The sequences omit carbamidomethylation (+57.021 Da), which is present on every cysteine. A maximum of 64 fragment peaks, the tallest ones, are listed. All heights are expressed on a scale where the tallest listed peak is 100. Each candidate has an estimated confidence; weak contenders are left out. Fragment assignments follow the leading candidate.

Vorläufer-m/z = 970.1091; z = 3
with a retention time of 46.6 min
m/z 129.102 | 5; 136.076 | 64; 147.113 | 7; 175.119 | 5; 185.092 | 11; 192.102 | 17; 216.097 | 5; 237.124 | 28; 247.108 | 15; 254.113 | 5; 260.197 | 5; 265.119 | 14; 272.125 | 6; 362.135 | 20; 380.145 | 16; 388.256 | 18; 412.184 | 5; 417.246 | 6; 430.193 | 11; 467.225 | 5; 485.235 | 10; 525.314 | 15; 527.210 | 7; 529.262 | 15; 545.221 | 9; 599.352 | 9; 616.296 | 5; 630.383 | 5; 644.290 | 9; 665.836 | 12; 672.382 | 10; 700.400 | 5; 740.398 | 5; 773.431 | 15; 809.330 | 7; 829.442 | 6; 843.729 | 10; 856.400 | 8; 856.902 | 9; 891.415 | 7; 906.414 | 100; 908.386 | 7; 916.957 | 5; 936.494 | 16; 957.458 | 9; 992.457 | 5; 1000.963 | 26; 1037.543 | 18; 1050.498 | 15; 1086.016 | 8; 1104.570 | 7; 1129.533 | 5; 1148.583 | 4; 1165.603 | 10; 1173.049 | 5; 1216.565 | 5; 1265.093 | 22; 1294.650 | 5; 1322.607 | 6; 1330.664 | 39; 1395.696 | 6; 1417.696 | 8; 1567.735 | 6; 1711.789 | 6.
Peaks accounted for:
m/z 147.11: y1 +K
m/z 260.20: y2 +L
m/z 388.26: y4 +GA
m/z 525.31: y5 +H
m/z 672.38: y6 +F
m/z 773.43: y7 +T
m/z 936.49: y8 +Y
m/z 1037.54: y9 +T
m/z 1165.60: y10 +Q
m/z 1294.65: y11 +E
m/z 1395.70: y12 +T
m/z 1567.74: y14 +GD
m/z 1711.79: y16 +GS
m/z 856.40: y16++
m/z 1000.96: y19++ +STT
m/z 1050.50: y20++ +V
m/z 1086.02: y21++ +A
m/z 1129.53: y22++ +S
m/z 1173.05: y23++ +S
m/z 1216.57: y24++ +S
m/z 1265.09: y25++ +P
m/z 843.73: y25+++
m/z 1322.61: y26++ +D
m/z 265.12: b2 +YT
m/z 380.15: b3 +D
m/z 809.33: b8
m/z 129.10: y1-H2O
m/z 1148.58: y10-NH3
m/z 992.46: y19-NH3++
m/z 247.11: b2-H2O
m/z 362.14: b3-H2O
m/z 237.12: a2
m/z 185.09: internal-PS
m/z 254.11: internal-PSS-H2O
m/z 272.13: internal-PSS
m/z 412.18: internal-YTF
m/z 430.19: internal-PSSSA
m/z 529.26: internal-PSSSAV
m/z 136.08: Imm-Y
m/z 856.90: y16++ isotope
Candidate sequences:
1) YTDPSSSAVSTTGSGDTEQTYTFHGALK 0.99
Mods: none
Chemical formula: C124H186N32O49
Monoisotopic mass: 2907.3046 Da
Precursor error: +0.3 ppm
Protein: Transmembrane protein 72 (TMEM72, A0PK05)
Position in protein: 149-176
Species: Homo sapiens
Order taken from the database: Y1-T2, S10-T12, G13-S14, G15-D16, G25-A26

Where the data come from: Sample organism: Homo sapiens. Sample details: material: kidney tissue; method: LC-MS/MS, Q Exactive HF. Method used for fragmentation: HCD.